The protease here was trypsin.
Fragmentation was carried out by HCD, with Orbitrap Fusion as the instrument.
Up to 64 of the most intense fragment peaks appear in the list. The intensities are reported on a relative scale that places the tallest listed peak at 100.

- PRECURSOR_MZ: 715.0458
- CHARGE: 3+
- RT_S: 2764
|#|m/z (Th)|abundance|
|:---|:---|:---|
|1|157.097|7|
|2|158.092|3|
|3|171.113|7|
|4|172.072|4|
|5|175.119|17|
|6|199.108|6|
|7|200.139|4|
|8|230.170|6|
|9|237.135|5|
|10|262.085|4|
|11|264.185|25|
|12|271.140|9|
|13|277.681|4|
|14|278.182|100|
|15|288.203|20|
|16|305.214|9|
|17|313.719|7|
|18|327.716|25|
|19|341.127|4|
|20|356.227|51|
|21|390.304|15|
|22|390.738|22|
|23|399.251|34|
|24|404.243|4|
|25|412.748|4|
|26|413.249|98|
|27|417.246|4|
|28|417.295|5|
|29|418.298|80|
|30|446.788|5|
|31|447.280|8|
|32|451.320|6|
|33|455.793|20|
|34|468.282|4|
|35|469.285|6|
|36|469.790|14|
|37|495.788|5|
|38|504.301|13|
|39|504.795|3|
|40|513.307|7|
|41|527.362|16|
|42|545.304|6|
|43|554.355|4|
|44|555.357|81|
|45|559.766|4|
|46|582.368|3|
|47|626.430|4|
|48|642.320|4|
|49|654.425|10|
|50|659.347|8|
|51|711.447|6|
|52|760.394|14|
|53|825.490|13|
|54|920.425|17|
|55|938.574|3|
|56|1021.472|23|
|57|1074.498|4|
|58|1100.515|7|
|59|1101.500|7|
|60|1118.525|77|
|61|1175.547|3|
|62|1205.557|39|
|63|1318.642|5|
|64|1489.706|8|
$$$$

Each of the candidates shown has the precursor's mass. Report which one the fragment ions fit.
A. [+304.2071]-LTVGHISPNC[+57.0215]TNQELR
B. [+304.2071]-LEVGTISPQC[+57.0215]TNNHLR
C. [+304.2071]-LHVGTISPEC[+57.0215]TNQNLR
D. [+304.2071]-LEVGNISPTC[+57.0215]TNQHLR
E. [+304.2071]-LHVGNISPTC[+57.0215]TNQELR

E - [+304.2071]-LHVGNISPTC[+57.0215]TNQELR.

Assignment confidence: confident, 99%
What each peak is:
- internal-VG, 157.097
- y(1)-17, 158.092
- internal-PT-28, 171.113
- internal-GN, 172.072
- y(1), 175.119
- internal-PT, 199.108
- internal-HV, 237.135
- internal-TC[+57.0215], 262.085
- internal-VGN, 271.140
- b(2)^2, 278.182
- y(2), 288.203
- intact tag, 305.214
- b(3)^2, 327.716
- b(4)^2, 356.227
- a(1), 390.304
- b(5)-18^2, 404.243
- b(5)^2, 413.249
- y(3), 417.246
- b(1), 418.298
- b(6)^2, 469.790
- b(7)-18^2, 504.301
- b(7)-17^2, 504.795
- b(7)^2, 513.307
- a(2), 527.362
- y(4), 545.304
- b(2), 555.357
- y(9)^2, 559.766
- a(3), 626.430
- y(5)-17, 642.320
- b(3), 654.425
- y(5), 659.347
- b(4), 711.447
- y(6), 760.394
- b(5), 825.490
- y(7), 920.425
- b(6), 938.574
- y(8), 1021.472
- y(9)-18, 1100.515
- y(9)-17, 1101.500
- y(9), 1118.525
- y(10), 1205.557
- y(11), 1318.642
- y(13), 1489.706